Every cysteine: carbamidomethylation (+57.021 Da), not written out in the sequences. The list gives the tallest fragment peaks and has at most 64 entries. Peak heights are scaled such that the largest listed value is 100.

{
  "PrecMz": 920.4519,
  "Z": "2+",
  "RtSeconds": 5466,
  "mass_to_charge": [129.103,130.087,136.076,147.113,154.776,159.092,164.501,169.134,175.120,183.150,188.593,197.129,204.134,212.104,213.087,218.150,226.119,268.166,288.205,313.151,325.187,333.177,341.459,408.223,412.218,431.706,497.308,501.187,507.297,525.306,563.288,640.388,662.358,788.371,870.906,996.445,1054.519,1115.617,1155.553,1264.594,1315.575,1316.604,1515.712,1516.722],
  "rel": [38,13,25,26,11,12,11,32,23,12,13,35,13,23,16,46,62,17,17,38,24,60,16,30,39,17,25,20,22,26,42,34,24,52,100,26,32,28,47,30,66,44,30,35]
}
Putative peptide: VPQSICTMFNVMVDAK
P(correct): 0.99
Modifications: only the fixed ones
Molecular formula: C79H130N20O24S3
Monoisotopic mass: 1838.8729 Da
Bonds covered: 12 of 15
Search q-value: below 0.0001
Species: Mus musculus
Precursor neutral mass: 1838.889 Da
Explained peaks: 870.906 = y(15)^2+, 1315.575 = y(11), 226.119 = internal PQ, 333.177 = y(3), 1155.553 = y(10), 218.150 = y(2), 563.288 = y(5), 412.218 = b(4), 129.103 = y(1)-18, 313.151 = internal PQS, 1516.722 = y(13) iso1, 197.129 = b(2), 169.134 = a(2), 1054.519 = y(9), 1515.712 = y(13), 147.113 = y(1), 525.306 = b(5), 497.308 = a(5), 662.358 = y(6), 325.187 = b(3), 507.297 = b(5)-18, 130.087 = y(1)-17

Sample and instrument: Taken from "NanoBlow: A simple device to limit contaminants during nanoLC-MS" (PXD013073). Material from Mus musculus was analysed. Protein cleavage by trypsin. Spectra were recorded on Q Exactive using HCD fragmentation.